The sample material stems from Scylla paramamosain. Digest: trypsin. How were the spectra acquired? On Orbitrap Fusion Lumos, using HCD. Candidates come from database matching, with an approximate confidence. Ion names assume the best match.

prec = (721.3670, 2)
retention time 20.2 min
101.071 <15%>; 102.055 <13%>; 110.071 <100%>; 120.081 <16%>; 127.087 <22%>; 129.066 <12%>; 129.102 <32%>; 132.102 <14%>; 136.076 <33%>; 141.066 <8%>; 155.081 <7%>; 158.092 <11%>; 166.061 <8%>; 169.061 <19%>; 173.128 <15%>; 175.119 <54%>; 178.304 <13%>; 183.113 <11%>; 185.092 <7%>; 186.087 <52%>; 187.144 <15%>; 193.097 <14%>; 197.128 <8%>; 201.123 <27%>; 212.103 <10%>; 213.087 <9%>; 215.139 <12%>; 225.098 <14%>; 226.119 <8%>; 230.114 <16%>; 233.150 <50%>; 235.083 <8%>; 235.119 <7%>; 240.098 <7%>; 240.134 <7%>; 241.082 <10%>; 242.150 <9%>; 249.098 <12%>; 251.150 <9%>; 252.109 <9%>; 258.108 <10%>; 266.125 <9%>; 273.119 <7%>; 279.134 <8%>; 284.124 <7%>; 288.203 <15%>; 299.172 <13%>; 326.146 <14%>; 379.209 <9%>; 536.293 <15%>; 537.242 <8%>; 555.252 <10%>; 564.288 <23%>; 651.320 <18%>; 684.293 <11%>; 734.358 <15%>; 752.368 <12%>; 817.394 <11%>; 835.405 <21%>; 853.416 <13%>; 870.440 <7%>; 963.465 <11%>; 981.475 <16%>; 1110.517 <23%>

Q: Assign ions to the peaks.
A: y1 at 132.102; y2 at 233.150; b2 at 186.087; b3 at 299.172; b5 at 564.288; b6 at 651.320; b7 at 752.368; b8 at 853.416; b9 at 981.475; b10 at 1110.517; y2-H2O at 215.139; b2-NH3 at 169.061; b7-H2O at 734.358; b8-H2O at 835.405; b9-H2O at 963.465; a2 at 158.092; a5 at 536.293; int(VT-CO) at 173.128; int(VT-H2O) at 183.113; int(VT) at 201.123; int(TQ-H2O) at 212.103; int(HS) at 225.098; int(TQ) at 230.114; int(QE-H2O) at 240.098; int(QI) at 242.150; int(QE) at 258.108; int(QH) at 266.125; int(HST) at 326.146; int(IQH) at 379.209; Imm-Q at 101.071; Imm-E at 102.055; Imm-H at 110.071

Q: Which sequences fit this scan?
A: GQIQHSTTQEVTL, probability 0.99

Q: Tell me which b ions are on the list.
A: b2, b3, b5, b6, b7, b8, b9 and b10.